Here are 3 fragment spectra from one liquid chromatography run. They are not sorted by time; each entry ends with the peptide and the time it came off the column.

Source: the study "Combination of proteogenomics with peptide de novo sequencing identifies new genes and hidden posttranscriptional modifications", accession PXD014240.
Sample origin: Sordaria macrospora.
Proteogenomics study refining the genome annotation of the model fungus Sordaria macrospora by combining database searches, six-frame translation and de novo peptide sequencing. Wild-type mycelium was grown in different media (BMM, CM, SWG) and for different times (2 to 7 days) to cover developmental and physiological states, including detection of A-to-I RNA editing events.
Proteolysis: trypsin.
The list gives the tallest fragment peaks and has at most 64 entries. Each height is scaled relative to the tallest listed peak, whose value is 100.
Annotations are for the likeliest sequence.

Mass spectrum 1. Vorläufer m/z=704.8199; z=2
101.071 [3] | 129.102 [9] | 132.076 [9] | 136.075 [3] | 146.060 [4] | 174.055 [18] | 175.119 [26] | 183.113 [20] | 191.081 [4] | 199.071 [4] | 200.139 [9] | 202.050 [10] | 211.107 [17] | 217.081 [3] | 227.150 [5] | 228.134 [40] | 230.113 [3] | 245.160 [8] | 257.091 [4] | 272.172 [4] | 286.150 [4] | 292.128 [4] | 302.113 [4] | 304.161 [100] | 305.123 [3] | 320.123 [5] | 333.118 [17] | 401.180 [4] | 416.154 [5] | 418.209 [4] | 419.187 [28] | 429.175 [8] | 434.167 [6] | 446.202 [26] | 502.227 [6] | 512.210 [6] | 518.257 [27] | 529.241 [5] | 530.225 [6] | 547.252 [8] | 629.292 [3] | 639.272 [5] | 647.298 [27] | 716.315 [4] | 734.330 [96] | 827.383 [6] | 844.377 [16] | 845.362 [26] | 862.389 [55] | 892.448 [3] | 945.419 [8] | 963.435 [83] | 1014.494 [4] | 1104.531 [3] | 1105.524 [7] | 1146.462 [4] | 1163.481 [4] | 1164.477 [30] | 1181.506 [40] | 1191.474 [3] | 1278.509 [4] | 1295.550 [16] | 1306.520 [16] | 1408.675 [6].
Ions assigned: 175.12 -> y1 +R, 304.16 -> y2 +E, 419.19 -> y3 +D, 518.26 -> y4 +V, 647.30 -> y5 +E, 734.33 -> y6 +S, 862.39 -> y7 +Q, 963.44 -> y8 +T, 1181.51 -> y9 +W[+31.9898], 1295.55 -> y10 +N, 228.13 -> b2 +LN, 446.20 -> b3 +W[+31.9898], 547.25 -> b4 +T, 286.15 -> y2-H2O, 401.18 -> y3-H2O, 629.29 -> y5-H2O, 716.32 -> y6-H2O, 844.38 -> y7-H2O, 845.36 -> y7-NH3, 945.42 -> y8-H2O, 1164.48 -> y9-NH3, 639.27 -> y10-H2O^2, 211.11 -> b2-NH3, 429.18 -> b3-NH3, 529.24 -> b4-H2O, 530.23 -> b4-NH3, 200.14 -> a2, 418.21 -> a3, 199.07 -> int SE-H2O, 217.08 -> int SE, 230.11 -> int TQ, 292.13 -> int W[+31.9898]T-CO, 302.11 -> int W[+31.9898]T-H2O, 305.12 -> int NW[+31.9898]-CO, 320.12 -> int W[+31.9898]T, 333.12 -> int NW[+31.9898], 416.15 -> int NW[+31.9898]T-H2O, 434.17 -> int NW[+31.9898]T, 101.07 -> immonium Q
Possible peptides:
1. LNW[+31.9898]TQSEVDER, highly likely
RT: 28.8 min

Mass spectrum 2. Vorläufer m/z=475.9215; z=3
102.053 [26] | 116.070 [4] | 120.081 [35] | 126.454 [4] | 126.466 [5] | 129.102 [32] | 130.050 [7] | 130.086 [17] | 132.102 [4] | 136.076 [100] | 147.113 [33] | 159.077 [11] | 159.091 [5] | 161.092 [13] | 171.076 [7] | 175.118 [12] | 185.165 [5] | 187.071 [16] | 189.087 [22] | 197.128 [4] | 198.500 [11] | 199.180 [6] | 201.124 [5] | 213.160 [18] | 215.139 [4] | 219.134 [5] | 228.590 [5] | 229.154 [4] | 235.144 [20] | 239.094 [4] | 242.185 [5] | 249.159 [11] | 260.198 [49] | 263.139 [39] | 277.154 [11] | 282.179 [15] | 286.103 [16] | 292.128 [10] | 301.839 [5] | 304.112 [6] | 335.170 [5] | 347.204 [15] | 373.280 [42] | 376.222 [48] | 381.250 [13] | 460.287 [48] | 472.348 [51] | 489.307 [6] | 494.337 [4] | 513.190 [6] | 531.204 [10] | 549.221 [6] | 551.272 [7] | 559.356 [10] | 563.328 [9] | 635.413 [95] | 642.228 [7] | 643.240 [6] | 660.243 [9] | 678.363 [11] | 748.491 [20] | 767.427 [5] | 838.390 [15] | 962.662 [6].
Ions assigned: 147.11 -> y1 +K, 260.20 -> y2 +L, 373.28 -> y3 +L, 472.35 -> y4 +V, 635.41 -> y5 +Y, 748.49 -> y6 +I, 189.09 -> b2 +TS, 304.11 -> b3 +D, 549.22 -> b6 +STG, 129.10 -> y1-H2O, 130.09 -> y1-NH3, 242.19 -> y2-H2O, 171.08 -> b2-H2O, 286.10 -> b3-H2O, 531.20 -> b6-H2O, 660.24 -> b7-H2O, 161.09 -> a2, 159.08 -> int TG, 185.17 -> int VL-CO, 187.07 -> int GE, 213.16 -> int VL, 235.14 -> int YV-CO, 249.16 -> int IY-CO, 263.14 -> int YV, 277.15 -> int IY, 376.22 -> int IYV, 489.31 -> int IYVL, 136.08 -> immonium Y
Possible peptides:
1. TSDSTGEIYVLLK, almost certain
RT: 63.2 min

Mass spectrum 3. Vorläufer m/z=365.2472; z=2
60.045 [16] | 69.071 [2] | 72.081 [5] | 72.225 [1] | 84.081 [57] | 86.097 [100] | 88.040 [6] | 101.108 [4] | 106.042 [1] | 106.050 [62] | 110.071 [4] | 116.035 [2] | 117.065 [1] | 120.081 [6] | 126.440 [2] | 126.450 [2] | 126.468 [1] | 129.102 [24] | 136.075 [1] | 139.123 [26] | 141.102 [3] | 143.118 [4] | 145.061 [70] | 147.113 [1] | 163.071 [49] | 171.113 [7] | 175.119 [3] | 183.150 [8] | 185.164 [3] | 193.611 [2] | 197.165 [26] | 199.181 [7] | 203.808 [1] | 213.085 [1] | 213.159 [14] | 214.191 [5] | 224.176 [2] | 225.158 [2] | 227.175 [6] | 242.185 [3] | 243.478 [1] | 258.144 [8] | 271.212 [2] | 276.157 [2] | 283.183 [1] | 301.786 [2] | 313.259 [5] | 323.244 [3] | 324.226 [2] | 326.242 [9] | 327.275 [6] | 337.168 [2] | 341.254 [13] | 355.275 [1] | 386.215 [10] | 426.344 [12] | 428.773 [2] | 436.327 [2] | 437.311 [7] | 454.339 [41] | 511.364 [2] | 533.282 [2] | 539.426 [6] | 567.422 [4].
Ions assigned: 106.05 -> y1 +S, 163.07 -> y2 +G, 276.16 -> y3 +I, 242.19 -> b2 +KI, 341.25 -> b3 +V, 454.34 -> b4 +I, 567.42 -> b5 +I, 88.04 -> y1-H2O, 145.06 -> y2-H2O, 258.14 -> y3-H2O, 224.18 -> b2-H2O, 225.16 -> b2-NH3, 323.24 -> b3-H2O, 324.23 -> b3-NH3, 436.33 -> b4-H2O, 437.31 -> b4-NH3, 101.11 -> a1, 214.19 -> a2, 313.26 -> a3, 426.34 -> a4, 539.43 -> a5, 143.12 -> int IG-CO, 171.11 -> int IG, 185.16 -> int IV-CO, 199.18 -> int II-CO, 213.16 -> int IV, 227.18 -> int II, 326.24 -> int IVI, 60.05 -> immonium S, 72.08 -> immonium V, 84.08 -> immonium K-NH3, 86.10 -> immonium L/I
Possible peptides:
1. KIVIIGS, highly likely
RT: 32.9 min